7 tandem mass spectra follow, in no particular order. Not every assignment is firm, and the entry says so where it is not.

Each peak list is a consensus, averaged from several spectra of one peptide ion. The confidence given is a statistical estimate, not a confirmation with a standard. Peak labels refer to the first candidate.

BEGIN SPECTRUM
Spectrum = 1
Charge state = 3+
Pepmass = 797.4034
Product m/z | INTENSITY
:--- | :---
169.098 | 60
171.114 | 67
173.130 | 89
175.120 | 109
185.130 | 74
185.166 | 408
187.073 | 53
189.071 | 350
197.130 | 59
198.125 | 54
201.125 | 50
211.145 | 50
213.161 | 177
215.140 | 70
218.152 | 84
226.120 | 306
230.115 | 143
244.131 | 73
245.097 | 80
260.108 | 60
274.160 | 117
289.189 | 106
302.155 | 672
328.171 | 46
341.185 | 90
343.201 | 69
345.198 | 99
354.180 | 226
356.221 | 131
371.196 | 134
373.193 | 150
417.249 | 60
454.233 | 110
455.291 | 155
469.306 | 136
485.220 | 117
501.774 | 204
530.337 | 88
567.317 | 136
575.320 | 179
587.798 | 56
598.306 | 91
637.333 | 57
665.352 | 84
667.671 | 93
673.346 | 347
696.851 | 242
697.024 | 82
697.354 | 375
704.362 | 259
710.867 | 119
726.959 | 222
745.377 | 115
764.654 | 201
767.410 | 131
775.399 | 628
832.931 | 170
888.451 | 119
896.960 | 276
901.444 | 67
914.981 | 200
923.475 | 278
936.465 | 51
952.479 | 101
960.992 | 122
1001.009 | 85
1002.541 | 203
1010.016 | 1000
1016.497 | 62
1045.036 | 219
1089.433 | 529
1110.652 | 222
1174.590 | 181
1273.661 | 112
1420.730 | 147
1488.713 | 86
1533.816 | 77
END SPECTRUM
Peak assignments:
218.15: y2 +AK
289.19: y3 +A
417.25: y4 +Q
530.34: y5 +I
1002.54: y9
501.77: y9^2+
1174.59: y11 +GD
587.80: y11^2+
637.33: y12^2+ +V
1420.73: y13 +F
710.87: y13^2+
1533.82: y14 +L
767.41: y14^2+
832.93: y15^2+ +M
896.96: y16^2+ +Q
960.99: y17^2+ +Q
1045.04: y19^2+ +AP
697.02: y19^3+
189.07: b2 +MG
302.16: b3 +I
373.19: b4 +A
598.31: b6 +PQ
1273.66: b12
201.13: y2-NH3
888.45: y16-NH3^2+
1001.01: y18-NH3^2+
952.48: b9-H2O
274.16: a3
345.20: a4
354.18: int. PQQ
485.22: int. PQQM
745.38: int. PQQMLF
Possible identities: {"MGIAPQQMLFVGDSRNDIQAAK": 0.99}
Modified residues: none
Formula: C102H168N30O32S2

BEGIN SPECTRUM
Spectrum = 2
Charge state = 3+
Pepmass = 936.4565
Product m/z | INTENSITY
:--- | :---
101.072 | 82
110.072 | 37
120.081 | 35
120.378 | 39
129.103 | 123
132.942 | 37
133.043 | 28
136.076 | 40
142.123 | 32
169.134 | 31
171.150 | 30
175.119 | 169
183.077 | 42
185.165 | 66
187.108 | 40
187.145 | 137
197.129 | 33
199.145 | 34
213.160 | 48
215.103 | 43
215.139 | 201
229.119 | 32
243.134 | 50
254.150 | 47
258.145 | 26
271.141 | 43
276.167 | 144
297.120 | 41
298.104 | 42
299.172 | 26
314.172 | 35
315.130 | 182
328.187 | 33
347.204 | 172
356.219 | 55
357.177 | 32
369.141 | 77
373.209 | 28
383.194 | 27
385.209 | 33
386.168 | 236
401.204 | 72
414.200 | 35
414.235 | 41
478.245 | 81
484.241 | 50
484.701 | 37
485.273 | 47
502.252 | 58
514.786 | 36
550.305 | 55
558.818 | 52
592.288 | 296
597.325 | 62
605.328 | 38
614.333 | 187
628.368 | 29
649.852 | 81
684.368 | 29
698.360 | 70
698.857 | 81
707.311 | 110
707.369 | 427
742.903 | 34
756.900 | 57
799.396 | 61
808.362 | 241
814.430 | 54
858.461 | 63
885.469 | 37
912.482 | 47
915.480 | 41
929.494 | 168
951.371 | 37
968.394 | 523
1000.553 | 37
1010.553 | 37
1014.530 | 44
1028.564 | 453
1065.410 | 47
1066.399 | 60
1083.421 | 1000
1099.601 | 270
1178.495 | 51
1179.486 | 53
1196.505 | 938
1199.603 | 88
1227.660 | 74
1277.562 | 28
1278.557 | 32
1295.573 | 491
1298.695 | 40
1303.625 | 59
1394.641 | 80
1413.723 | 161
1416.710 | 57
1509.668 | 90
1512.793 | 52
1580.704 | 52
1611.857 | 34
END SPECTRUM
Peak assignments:
175.12: y1 +R
276.17: y2 +T
347.20: y3 +A
478.25: y4 +M
592.29: y5 +N
707.31: y6 +D
808.36: y7 +T
968.39: y8 +C(+57.02)
484.70: y8^2+
1083.42: y9 +D
1196.51: y10 +L
1295.57: y11 +V
1394.64: y12 +V
1509.67: y13 +D
1580.70: y14 +A
215.14: b2 +LT
401.20: b4 +GE
502.25: b5 +T
858.46: b8 +LKD
929.49: b9 +A
1028.56: b10 +V
514.79: b10^2+
1099.60: b11 +A
550.31: b11^2+
1227.66: b12 +Q
614.33: b12^2+
1298.70: b13 +A
649.85: b13^2+
1413.72: b14 +D
707.37: b14^2+
1512.79: b15 +V
756.90: b15^2+
1611.86: b16 +V
951.37: y8-NH3
1065.41: y9-H2O
1066.40: y9-NH3
1178.50: y10-H2O
1179.49: y10-NH3
1277.56: y11-H2O
1278.56: y11-NH3
197.13: b2-H2O
254.15: b3-H2O
383.19: b4-H2O
484.24: b5-H2O
597.33: b6-H2O
1010.55: b10-H2O
605.33: b12-H2O^2+
698.36: b14-H2O^2+
698.86: b14-NH3^2+
187.15: a2
373.21: a4
171.15: int. VV-CO
185.17: int. VL-CO
187.11: int. DV-CO
199.15: int. VV
213.16: int. VL
215.10: int. DV
229.12: int. LD
271.14: int. AQA
299.17: int. VAQ
314.17: int. DVV
315.13: int. QAD
328.19: int. VLD
357.18: int. DAVA
385.21: int. ADVV
386.17: int. AQAD
414.20: int. QADV
414.24: int. KDAV
101.07: immonium Q
133.04: immonium C(cam)
Possible identities: {"LTGETLKDAVAQADVVLDC(+57.02)TDNMATR": 0.99}
Modified residues: carbamidomethylation on C19
Formula: C115H195N33O44S2

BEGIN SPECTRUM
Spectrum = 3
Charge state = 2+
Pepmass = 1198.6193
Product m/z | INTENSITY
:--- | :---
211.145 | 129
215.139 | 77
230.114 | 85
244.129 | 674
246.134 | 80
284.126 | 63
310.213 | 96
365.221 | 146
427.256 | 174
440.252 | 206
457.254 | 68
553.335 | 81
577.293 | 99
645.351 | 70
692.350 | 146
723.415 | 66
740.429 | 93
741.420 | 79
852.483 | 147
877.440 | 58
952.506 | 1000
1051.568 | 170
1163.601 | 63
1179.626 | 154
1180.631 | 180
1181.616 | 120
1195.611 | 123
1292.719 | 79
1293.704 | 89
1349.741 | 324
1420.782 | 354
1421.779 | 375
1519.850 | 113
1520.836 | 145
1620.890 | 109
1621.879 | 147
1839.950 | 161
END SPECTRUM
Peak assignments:
457.25: y5
952.51: y10
1051.57: y11 +V
1179.63: y12 +Q
1292.72: y13 +L
1349.74: y14 +G
1420.78: y15 +A
1519.85: y16 +V
1620.89: y17 +T
215.14: b2 +LT
365.22: int. PGPL
1180.63: y12 M+1
1181.62: y12 M+2
1293.70: y13 M+1
1421.78: y15 M+1
1520.84: y16 M+1
1621.88: y17 M+1
Possible identities: {"LTEN(+0.98)VSMTVAGLQVPGPLMGGPAR": 0.90}
Modified residues: deamidation on N4
Formula: C103H174N28O33S2

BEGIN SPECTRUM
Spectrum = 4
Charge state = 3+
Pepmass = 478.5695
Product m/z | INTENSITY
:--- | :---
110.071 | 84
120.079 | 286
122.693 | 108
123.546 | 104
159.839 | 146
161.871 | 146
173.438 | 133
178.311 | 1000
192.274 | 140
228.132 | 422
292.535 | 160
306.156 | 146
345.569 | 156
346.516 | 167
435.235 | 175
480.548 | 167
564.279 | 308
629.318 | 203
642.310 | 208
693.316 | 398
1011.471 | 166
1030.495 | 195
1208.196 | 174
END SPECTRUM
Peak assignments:
435.24: y3 +M(+15.99)LR
564.28: y4 +E
693.32: y5 +E
228.13: b2 +LN
642.31: b6
629.32: y5-CH4SO
Possible identities: {"LNIGEDVEEM(+15.99)LR": 0.90}
Modified residues: oxidation on M10
Formula: C59H100N16O23S

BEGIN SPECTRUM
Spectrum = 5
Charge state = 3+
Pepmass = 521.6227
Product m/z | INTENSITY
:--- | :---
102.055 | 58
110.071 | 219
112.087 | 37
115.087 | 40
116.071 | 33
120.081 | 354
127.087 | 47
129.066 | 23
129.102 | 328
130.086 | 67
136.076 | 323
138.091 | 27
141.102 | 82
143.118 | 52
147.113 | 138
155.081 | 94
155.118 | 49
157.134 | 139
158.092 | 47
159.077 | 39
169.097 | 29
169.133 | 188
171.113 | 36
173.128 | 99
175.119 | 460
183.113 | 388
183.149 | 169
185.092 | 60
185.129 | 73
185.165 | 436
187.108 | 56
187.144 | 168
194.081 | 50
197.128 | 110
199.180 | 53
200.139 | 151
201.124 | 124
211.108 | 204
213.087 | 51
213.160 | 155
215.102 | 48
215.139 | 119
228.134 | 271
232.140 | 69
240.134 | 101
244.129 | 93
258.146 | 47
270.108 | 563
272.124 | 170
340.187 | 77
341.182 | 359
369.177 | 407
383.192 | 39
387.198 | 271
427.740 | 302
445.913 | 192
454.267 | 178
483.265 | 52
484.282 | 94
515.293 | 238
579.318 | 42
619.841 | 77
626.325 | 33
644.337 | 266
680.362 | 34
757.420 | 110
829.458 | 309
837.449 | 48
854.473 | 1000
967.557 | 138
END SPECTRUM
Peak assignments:
175.12: y1 +R
387.20: y3 +PD
515.29: y4 +K
644.34: y5 +E
757.42: y6 +I
854.47: y7 +P
427.74: y7^2+
967.56: y8 +L
484.28: y8^2+
619.84: y11^2+ +GDV
445.91: y12^3+ +P
228.13: b2 +LN
158.09: y1-NH3
626.33: y5-H2O
837.45: y7-NH3
211.11: b2-NH3
200.14: a2
270.11: int. PGD
272.12: int. GDV
340.19: int. PIE
341.18: int. KPD
369.18: int. PGDV
579.32: int. PGDVLP
680.36: int. PIEKPD
102.06: immonium E
112.09: immonium R-NH3
Possible identities: {"LNPGDVLPIEKPDR": 0.99}
Modified residues: none
Formula: C69H115N19O22

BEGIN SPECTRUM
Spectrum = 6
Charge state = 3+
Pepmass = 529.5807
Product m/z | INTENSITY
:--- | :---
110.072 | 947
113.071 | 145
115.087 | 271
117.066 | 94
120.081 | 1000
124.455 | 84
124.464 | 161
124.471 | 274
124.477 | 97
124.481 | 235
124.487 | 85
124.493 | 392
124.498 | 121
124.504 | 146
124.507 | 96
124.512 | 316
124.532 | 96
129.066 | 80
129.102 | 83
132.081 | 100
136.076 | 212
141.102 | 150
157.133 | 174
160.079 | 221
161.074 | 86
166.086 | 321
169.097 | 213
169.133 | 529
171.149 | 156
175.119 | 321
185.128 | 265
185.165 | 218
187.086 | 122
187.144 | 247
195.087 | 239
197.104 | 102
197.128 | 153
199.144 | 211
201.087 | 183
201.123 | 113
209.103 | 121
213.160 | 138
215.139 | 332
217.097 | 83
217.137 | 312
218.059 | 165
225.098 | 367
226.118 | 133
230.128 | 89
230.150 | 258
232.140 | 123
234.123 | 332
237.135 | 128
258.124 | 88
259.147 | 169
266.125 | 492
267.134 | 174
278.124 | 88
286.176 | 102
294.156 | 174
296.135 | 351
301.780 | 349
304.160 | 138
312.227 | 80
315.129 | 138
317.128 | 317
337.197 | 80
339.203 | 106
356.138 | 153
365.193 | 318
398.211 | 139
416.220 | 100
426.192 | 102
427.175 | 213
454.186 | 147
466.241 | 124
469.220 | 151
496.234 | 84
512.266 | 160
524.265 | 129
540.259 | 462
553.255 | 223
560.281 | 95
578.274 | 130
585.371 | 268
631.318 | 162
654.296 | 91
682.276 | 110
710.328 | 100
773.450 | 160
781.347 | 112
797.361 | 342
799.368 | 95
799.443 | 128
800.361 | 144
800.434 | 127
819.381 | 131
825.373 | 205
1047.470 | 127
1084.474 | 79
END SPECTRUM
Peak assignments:
166.09: y1 +F
267.13: y2 +T
560.28: y5 +GHV
631.32: y6 +A
819.38: y8 +GM
1047.47: y10 +PM
469.22: b4
540.26: b5 +A
825.37: b8 +PMG
1084.47: b11 +MAG
217.14: a2
512.27: a5
266.13: int. AGH
278.12: int. SHA-H2O
294.16: int. GHV
296.14: int. SHA
317.13: int. GMAG
356.14: int. MSH
365.19: int. AGHV
427.18: int. MSHA
110.07: immonium H
120.08: immonium F
Possible identities: {"LMSHAPMGMAGHVTF": 0.99}
Modified residues: none
Formula: C69H107N19O18S3

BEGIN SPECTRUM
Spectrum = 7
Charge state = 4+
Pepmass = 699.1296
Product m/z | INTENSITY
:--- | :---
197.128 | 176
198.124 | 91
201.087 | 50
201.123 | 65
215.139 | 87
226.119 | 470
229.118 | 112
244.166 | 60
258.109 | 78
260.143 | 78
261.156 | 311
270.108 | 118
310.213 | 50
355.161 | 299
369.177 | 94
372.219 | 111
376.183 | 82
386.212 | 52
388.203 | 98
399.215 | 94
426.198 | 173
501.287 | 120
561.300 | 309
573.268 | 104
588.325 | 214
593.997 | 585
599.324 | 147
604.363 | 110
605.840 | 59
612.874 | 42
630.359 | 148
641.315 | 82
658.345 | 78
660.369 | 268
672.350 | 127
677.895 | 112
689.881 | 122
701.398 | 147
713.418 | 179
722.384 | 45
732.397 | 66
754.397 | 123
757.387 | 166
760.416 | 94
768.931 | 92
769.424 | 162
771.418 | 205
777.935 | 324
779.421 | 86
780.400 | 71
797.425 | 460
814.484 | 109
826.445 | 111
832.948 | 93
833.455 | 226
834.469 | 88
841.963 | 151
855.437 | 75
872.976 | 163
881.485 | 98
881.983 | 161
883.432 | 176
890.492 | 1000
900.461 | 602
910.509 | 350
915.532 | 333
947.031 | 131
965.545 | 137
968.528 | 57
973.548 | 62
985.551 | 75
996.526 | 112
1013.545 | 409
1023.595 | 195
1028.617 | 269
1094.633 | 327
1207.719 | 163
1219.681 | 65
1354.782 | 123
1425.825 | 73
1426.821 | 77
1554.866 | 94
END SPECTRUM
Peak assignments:
261.16: y2 +NK
376.18: y3 +D
561.30: y5 +GK
660.37: y6 +V
797.43: y7 +H
399.22: y7^2+
910.51: y8 +L
1023.60: y9 +I
1094.63: y10 +A
1207.72: y11 +L
604.36: y11^2+
1354.78: y12 +F
677.90: y12^2+
1425.83: y13 +A
713.42: y13^2+
1554.87: y14 +E
777.94: y14^2+
260.14: b2 +MK
388.20: b3 +Q
501.29: b4 +I
672.35: b6 +GN
771.42: b7 +V
386.21: b7^2+
900.46: b8 +E
1013.55: b9 +L
779.42: y7-H2O
780.40: y7-NH3
768.93: y14-H2O^2+
769.42: y14-NH3^2+
833.46: y15-H2O^2+
881.98: y16-H2O^2+
754.40: b7-NH3
883.43: b8-NH3
996.53: b9-NH3
985.55: a9
201.09: int. EA
201.12: int. VE-CO
229.12: int. VE
1426.82: y13 M+1
Possible identities: {"MKQIGNVELPQ(+0.98)EAFLAILHVGKDNK": 0.60, "MKQIGN(+0.98)VELPQEAFLAILHVGKDNK": 0.40}

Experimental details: The sample was prepared from Escherichia coli. The method of fragmentation was HCD.